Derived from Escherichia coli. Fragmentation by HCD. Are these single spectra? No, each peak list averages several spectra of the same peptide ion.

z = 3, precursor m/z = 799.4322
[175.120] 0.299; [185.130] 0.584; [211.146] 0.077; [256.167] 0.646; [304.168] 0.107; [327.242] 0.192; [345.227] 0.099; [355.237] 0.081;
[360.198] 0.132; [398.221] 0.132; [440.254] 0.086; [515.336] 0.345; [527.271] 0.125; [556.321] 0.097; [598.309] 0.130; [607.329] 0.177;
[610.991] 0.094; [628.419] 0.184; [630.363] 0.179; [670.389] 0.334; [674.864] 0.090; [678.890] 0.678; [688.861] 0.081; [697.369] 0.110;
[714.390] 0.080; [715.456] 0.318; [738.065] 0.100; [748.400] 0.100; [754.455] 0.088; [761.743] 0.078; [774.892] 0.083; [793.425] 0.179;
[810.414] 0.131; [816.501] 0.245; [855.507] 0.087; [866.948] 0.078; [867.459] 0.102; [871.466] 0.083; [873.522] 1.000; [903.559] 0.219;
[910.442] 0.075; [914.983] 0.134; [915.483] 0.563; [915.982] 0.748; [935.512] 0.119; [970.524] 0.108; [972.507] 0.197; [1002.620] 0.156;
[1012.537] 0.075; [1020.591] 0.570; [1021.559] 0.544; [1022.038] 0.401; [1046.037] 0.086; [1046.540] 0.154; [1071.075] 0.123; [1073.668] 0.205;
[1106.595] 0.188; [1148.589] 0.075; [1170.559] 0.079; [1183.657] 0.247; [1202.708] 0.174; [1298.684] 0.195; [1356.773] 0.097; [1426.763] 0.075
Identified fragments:
m/z 175.120: y(1)
m/z 185.130: b(2)
m/z 256.167: b(3)
m/z 327.242: a(4)
m/z 345.227: y(3)
m/z 355.237: b(4)
m/z 515.336: y(5)
m/z 607.329: b(12)++
m/z 628.419: y(6)
m/z 688.861: b(13)++
m/z 714.390: y(20)+++
m/z 715.456: y(7)
m/z 738.065: y(21)+++
m/z 754.455: b(8)
m/z 761.743: y(22)+++
m/z 816.501: y(8)
m/z 855.507: b(9)
m/z 871.466: y(16)++
m/z 873.522: y(9)
m/z 935.512: y(17)++
m/z 970.524: b(10)
m/z 1012.537: y(19)-H2O++
m/z 1020.591: y(10)
m/z 1071.075: y(20)++
m/z 1106.595: y(21)++
m/z 1183.657: y(11)
m/z 1298.684: y(12)
Leading candidate: LAAVGDKVTDKDYFGTSLGIAVR (99%)
PTMs: none | Calculated monoisotopic mass: 2395.2747 Da | Bonds covered: 19 of 22 | Stretches of unproven order: G5-D6, G19-I20, A21-V22